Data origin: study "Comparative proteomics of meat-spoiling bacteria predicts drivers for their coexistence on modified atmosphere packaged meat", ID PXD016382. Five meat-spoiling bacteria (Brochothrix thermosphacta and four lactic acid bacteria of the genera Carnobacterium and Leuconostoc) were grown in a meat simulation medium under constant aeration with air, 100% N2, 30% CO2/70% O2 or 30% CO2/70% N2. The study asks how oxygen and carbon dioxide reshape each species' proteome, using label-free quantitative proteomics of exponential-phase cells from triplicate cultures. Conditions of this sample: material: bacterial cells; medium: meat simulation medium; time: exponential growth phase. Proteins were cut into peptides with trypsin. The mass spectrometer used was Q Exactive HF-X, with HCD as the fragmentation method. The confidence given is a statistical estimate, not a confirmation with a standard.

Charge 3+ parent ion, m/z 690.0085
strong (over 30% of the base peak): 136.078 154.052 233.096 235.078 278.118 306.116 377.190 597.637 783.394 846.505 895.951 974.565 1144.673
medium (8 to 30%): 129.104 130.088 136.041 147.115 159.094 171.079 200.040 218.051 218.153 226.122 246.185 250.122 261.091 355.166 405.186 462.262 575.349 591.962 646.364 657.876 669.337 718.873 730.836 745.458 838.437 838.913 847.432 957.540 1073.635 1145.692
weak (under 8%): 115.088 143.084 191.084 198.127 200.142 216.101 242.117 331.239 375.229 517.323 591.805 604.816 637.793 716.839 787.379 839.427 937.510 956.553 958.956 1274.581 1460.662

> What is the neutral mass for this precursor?
The calculation (m/z − 1.00728) × 3 returns 2067.004 Da.

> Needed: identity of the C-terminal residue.
K, lysine.

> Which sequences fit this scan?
{"YNPQEVEAGRYDEWIAK": "secure, 99%"}

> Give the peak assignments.
129.104: y1-H2O
130.088: y1-NH3
136.078: Imm-Y
147.115: y1
159.094: Imm-W
200.142: y2-H2O
218.153: y2
250.122: a2
261.091: b2-NH3
278.118: b2
331.239: y3
355.166: internal-PQE
517.323: y4
597.637: y15+++
604.816: y10++
646.364: y5
669.337: y11++
718.873: y12++
783.394: y13++
838.913: y14-NH3++
847.432: y14++
895.951: y15++
Further peaks fit a co-eluting peptide: SM[Oxidation]AVQTGLLSEVK (2+), giving b2 235.078, y2 246.185, b3 306.116, y3 375.229, b4 405.186, y4 462.262, y5 575.349, y7 745.458, y8 846.505, y9 974.565, y10 1073.635, y11 1144.673